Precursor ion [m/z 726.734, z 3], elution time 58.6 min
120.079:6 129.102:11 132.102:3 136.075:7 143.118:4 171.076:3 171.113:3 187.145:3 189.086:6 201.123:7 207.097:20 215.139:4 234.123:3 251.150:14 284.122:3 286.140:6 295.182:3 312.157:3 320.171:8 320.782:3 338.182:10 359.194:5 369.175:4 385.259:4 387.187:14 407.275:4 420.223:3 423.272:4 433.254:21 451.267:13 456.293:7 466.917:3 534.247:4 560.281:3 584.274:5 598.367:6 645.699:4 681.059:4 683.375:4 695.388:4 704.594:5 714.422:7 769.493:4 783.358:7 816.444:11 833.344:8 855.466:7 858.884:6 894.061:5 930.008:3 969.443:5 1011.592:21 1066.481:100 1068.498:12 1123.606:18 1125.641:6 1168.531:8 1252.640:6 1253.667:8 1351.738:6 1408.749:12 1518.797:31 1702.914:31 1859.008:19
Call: IHSLPPEGKLGIM(+15.99)ELAVGLTS (confidence 90%)
PTMs: oxidation on M13
Elemental formula: C97H164N24O30S
Monoisotopic mass: 2177.1766 Da
Matched intensity: 35%
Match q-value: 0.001
Species: Homo sapiens
Precursor neutral mass: 2177.180 Da
Residues the ladder does not order: I1-H2, P5-E14, V17-G18, T20-S21
Ions assigned: 207.097: y2, 251.150: b2, 338.182: b3, 451.267: b4, 1518.797: b14, 816.444: b15++, 1702.914: b16, 1859.008: b18, 930.008: b18++, 189.086: y2-H2O, 359.194: y4-H2O, 855.466: y17-H2O++, 320.171: b3-H2O, 433.254: b4-H2O, 423.272: a4, 284.122: internal PEG

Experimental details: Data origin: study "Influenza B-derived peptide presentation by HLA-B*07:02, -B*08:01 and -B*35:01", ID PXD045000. Material from Homo sapiens was analysed. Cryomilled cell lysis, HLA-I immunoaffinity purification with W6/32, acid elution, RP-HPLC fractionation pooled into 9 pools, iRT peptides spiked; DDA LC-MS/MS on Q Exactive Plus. Protease digestion: not performed.